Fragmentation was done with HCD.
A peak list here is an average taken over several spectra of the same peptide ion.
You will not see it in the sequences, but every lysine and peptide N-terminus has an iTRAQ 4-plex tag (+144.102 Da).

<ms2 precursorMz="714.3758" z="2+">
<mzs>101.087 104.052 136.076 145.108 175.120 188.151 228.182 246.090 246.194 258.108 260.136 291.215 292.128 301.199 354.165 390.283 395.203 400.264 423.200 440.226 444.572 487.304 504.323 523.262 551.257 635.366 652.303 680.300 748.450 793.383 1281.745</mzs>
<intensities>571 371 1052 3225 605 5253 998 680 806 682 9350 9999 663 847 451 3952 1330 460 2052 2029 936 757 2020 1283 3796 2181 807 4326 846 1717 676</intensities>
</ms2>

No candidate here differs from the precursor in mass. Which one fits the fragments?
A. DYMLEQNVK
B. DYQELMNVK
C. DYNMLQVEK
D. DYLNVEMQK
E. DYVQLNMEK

Answer: B
The counts of b and y ions that match are 5 for A, 10 for B, 3 for C, 3 for D and 3 for E.

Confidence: firm, 99%
Peak labels: y1 = 291.22, b1 = 260.14, b4 = 680.30, y2 = 390.28, b3 = 551.26, tag ion = 145.11, y4 = 635.37, b2 = 423.20, y3 = 504.32, b5 = 793.38, a2 = 395.20, a3 = 523.26, immonium Y = 136.08, y5 = 748.45, a4 = 652.30, y3-NH3 = 487.30, internal QE = 258.11, internal MN = 246.09, internal YQ = 292.13, immonium M = 104.05